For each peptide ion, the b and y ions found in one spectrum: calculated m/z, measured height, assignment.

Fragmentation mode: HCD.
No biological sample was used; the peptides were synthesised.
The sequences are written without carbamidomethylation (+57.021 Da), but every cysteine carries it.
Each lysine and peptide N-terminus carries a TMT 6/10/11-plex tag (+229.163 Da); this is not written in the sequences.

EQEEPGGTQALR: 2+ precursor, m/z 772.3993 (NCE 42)
-----
175.119,999 = y1
745.357,779 = b4
799.442,759 = y8
359.213,679 = b1
616.314,490 = b3
487.271,400 = b2
1185.586,160 = y11
1057.527,150 = y10
928.485,140 = y9
288.203,110 = y2
956.452,90 = b7
899.431,70 = b6
645.368,50 = y6
702.389,50 = y7
842.409,30 = b5
1256.596,30 = b10
400.225,20 = y8 2+
-----

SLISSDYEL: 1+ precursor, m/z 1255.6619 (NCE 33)
-----
832.461,999 = b6
430.286,929 = b2
543.370,849 = b3
1124.567,490 = b8
630.402,430 = b4
317.202,410 = b1
995.525,270 = b7
717.434,150 = b5
-----

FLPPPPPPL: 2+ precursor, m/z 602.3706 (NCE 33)
-----
490.323,999 = b2
326.207,585 = y3
423.260,328 = y4
587.375,328 = b3
229.155,143 = y2
520.313,128 = y5
377.239,86 = b1
684.428,71 = b4
617.366,14 = y6
714.419,14 = y7
-----

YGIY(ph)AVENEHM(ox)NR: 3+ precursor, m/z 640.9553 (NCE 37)
-----
563.339,999 = b3
877.406,869 = b5
806.369,739 = b4
976.474,270 = b6
450.255,240 = b2
573.256,220 = y4
175.119,190 = y1
289.162,160 = y2
436.197,160 = y3
816.342,160 = y6
393.234,150 = b1
945.384,150 = y7
287.132,110 = y4 2+
1105.517,100 = b7
473.196,90 = y7 2+
702.299,90 = y5
408.674,80 = y6 2+
1348.602,40 = b9
351.653,30 = y5 2+
522.730,30 = y8 2+
1044.453,30 = y8
1219.560,30 = b8
743.334,20 = b10 2+
1115.490,10 = y9
-----

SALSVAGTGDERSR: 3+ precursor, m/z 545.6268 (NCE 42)
-----
588.355,999 = b4
274.151,849 = y4 2+
501.323,519 = b3
388.239,440 = b2
687.424,220 = b5
209.630,210 = y3 2+
175.119,160 = y1
262.151,160 = y2
317.202,150 = b1
547.295,120 = y4
474.728,100 = y9 2+
439.210,80 = y8 2+
758.461,70 = b6
410.699,50 = y7 2+
418.252,50 = y3
567.779,50 = y11 2+
360.175,40 = y6 2+
624.321,40 = y12 2+
659.839,40 = y13 2+
719.343,40 = y6
730.881,40 = b13 2+
815.482,40 = b7
877.412,40 = y8
948.449,40 = y9
331.664,30 = y5 2+
524.263,30 = y10 2+
1088.578,30 = b10
820.391,20 = y7
662.322,10 = y5
1134.550,10 = y11
-----

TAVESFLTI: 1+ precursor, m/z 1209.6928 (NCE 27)
-----
977.551,999 = b7
864.466,659 = b6
1078.598,579 = b8
630.366,480 = b4
717.398,360 = b5
501.323,330 = b3
402.255,170 = b2
331.218,70 = b1
-----

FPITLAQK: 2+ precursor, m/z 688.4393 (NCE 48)
-----
377.239,999 = b1
376.276,569 = y1
575.371,390 = y3
504.334,340 = y2
474.291,180 = b2
789.503,150 = y5
587.375,140 = b3
999.640,80 = y7
801.507,50 = b5
872.544,30 = b6
902.587,30 = y6
-----